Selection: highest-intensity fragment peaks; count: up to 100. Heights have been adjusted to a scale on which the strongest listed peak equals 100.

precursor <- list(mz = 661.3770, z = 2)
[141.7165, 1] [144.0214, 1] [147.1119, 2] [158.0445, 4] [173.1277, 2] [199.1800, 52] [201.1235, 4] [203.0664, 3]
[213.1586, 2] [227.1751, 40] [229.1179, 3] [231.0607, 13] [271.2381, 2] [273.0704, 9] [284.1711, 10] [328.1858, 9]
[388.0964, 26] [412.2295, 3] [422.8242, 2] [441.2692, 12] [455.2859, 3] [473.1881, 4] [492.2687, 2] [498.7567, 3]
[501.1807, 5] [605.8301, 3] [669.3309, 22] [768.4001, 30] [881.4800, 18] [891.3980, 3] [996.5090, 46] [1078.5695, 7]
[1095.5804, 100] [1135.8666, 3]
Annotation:
147.1119	y1
199.1800	a2
201.1235	internal-DL-CO
213.1586	internal-IV
227.1751	b2
229.1179	internal-DL
284.1711	y2
328.1858	internal-IVD
412.2295	y3
441.2692	b4
498.7567	y8^2+
669.3309	y5
768.4001	y6
881.4800	y7
996.5090	y8
1095.5804	y9
First choice: IIVDLVEQQHK (very high, 99%)
Modifications: none | Precursor mass error: -0.5 ppm | Intensity explained: 79% | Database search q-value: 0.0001 | Protein match: Unconventional myosin-Id (MYO1D, O94832) | Residues: 440-450 | Species: Homo sapiens | Residues the ladder does not order: E7-Q8

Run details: Sample: Homo sapiens. Sample conditions: strain: LS174T; material: colon epithelial cell line. Digestion enzyme: trypsin. Recorded on Q Exactive. These are deconvoluted peaks, so an ion of higher charge, the precursor included, can appear at its 1+ m/z.